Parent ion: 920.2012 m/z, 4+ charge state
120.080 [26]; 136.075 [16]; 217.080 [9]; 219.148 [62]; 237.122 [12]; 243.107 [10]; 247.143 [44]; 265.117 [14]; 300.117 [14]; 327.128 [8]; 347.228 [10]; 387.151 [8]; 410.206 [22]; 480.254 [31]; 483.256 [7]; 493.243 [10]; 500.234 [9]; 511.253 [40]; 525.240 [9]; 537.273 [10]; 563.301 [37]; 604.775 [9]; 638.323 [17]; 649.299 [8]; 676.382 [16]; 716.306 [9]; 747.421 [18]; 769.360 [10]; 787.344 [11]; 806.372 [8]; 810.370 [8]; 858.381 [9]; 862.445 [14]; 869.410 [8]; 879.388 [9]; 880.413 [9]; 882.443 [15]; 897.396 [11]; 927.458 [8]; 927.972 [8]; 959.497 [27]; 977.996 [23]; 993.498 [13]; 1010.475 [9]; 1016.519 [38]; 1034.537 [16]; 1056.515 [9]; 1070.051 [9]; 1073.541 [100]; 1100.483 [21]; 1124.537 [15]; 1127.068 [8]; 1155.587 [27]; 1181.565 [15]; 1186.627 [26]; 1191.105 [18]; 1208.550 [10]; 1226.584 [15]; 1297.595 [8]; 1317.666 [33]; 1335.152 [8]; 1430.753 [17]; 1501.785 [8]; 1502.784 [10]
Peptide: FVYTPSDSLSEAAGNAITGASHAIMIGGPDAISETVK (prob. 0.99)
Precursor error: -4.7 ppm
Explained intensity: 81%
Backbone bonds with an ion: 24 of 36
Organism: Methanococcus maripaludis
Observed mass: 3676.776 Da
Order not shown by the fragments: F1-V2, P5-D7, S10-A12, T18-H22, S33-E34, T35-K37
Annotated peaks: 347.228 (y_3+); 563.301 (y_5+); 676.382 (y_6+); 747.421 (y_7+); 862.445 (y_8+); 959.497 (y_9+); 480.254 (y_9++); 1016.519 (y_10+); 1073.541 (y_11+); 537.273 (y_11++); 1186.627 (y_12+); 1317.666 (y_13+); 1430.753 (y_14+); 1501.785 (y_15+); 977.996 (y_20++); 1034.537 (y_21++); 1070.051 (y_22++); 1127.068 (y_23++); 1155.587 (y_24++); 1191.105 (y_25++); 1056.515 (y_33+++); 247.143 (b_2+); 410.206 (b_3+); 511.253 (b_4+); 810.370 (b_7+); 897.396 (b_8+); 1010.475 (b_9+); 1297.595 (b_12+); 1124.537 (b_23++); 493.243 (b_4-H2O+); 879.388 (b_8-H2O+); 1208.550 (b_11-H2O+); 219.148 (a_2+); 483.256 (a_4+); 217.080 (int. SE); 237.122 (int. YT-CO); 243.107 (int. AGN); 265.117 (int. YT); 300.117 (int. PSD); 327.128 (int. GGPD); 387.151 (int. PSDS); 500.234 (int. PSDSL); 120.080 (immonium F); 136.075 (immonium Y); 1502.784 (y_15+ isotope)

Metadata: The biological source of the sample is Methanococcus maripaludis. Recorded for this sample: material: Strep-Tactin affinity-purified protein complexes. The digestion used trypsin. Source instrument: Orbitrap Fusion Lumos.